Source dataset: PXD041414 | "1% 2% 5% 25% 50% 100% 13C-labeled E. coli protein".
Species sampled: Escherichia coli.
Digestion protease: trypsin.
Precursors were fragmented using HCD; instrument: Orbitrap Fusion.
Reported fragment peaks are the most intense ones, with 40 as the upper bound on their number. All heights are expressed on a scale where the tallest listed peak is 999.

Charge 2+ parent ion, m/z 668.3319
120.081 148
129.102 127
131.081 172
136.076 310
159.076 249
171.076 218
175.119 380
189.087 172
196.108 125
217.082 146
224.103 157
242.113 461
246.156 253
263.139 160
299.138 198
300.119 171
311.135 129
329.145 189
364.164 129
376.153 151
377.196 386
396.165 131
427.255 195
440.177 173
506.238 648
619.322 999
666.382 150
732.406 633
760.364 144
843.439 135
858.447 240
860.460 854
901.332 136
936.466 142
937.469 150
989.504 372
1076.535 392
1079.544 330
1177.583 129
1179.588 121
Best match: GTTSEQIIEMAR (confidence 0.99)
Mods: none
Precursor mass error: -0.6 ppm
Share of listed intensity explained: 65%
Bonds covered: 10 of 11
Taxon: Escherichia coli
Measured neutral mass: 1334.649 Da
Stretches of unproven order: G1-T2
Fragment annotation:
  619.322 y5
  860.460 y7
  506.238 y4
  732.406 y6
  242.113 b3-H2O
  1076.535 y9
  377.196 y3
  175.119 y1
  989.504 y8
  246.156 y2
  159.076 b2
  171.076 int. TS-H2O
  329.145 b4-H2O
  131.081 a2
  189.087 int. TS
  217.082 int. SE
  843.439 y7-NH3
  1177.583 y10